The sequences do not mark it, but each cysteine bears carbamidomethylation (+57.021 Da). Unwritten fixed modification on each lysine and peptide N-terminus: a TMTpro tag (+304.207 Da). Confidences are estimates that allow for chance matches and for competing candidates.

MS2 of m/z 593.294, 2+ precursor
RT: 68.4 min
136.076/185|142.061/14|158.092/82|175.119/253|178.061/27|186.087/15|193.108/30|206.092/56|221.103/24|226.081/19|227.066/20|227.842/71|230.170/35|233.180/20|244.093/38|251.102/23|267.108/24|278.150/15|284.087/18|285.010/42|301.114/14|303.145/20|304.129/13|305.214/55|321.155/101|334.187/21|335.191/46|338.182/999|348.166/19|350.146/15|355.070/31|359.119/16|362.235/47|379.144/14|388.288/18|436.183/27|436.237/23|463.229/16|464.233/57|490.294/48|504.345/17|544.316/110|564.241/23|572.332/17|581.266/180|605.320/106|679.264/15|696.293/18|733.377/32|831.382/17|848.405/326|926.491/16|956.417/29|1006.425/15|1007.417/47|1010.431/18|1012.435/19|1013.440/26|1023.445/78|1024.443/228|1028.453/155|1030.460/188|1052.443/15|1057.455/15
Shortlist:
  GQN[+0.9840]QDYR (prob. 99%)
Modifications: deamidation on N3
Intensity explained: 59%
Source protein: Nucleolin (NCL, P19338)
Location: 468-474
Taxon: Homo sapiens
Neutral mass: 1184.573 Da
Residues the ladder does not order: none
Matched peaks:
136.08 → immonium Y
158.09 → y1-NH3
175.12 → y1
244.09 → QN[+0.9840] internal
305.21 → intact tag
321.16 → y2-NH3
338.18 → y2
359.12 → N[+0.9840]QD internal
362.24 → b1
436.18 → y3-NH3
490.29 → b2
564.24 → y4-NH3
581.27 → y4
605.32 → b3
679.26 → y5-NH3
696.29 → y5
733.38 → b4
831.38 → b5-NH3
848.41 → b5

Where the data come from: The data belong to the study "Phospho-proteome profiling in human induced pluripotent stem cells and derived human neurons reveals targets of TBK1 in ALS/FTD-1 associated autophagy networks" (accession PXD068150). In terms of species, the sample is from Homo sapiens. The sample: method: TMTpro 18-plex, Orbitrap HCD MS2. Protein digestion was performed with trypsin. Precursor fragmentation: HCD.